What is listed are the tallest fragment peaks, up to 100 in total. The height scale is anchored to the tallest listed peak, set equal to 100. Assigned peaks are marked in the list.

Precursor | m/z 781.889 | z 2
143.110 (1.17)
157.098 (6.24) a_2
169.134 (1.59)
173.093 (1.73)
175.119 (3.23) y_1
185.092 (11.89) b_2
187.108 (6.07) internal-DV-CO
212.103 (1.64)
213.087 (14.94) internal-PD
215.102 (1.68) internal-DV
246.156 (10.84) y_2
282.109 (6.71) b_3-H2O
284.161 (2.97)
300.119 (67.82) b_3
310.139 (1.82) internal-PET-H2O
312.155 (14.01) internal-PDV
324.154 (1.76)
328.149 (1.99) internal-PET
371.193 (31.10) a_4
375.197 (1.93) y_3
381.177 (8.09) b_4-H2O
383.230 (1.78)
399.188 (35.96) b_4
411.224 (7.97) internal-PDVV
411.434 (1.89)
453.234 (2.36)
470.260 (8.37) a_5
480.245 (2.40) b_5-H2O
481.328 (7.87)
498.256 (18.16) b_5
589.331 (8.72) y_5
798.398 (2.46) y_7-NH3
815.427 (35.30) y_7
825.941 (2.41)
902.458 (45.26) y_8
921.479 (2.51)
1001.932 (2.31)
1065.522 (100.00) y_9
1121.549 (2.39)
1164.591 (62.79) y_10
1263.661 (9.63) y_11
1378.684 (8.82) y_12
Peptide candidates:
1. SPDVVYSPETIEAR [high, 99%]
Calculated monoisotopic mass: 1561.7624 Da
Cleavages seen: 10 of 13
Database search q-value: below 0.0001
Source protein: Inositol-3-phosphate synthase 1 (Isyna1, Q9JHU9)
Taxon: Mus musculus
Order taken from the database: S1-P2, P8-E9, T10-I11

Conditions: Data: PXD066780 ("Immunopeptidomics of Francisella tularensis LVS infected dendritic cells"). The experiment did not involve protease digestion of the sample. Instrument: Q Exactive.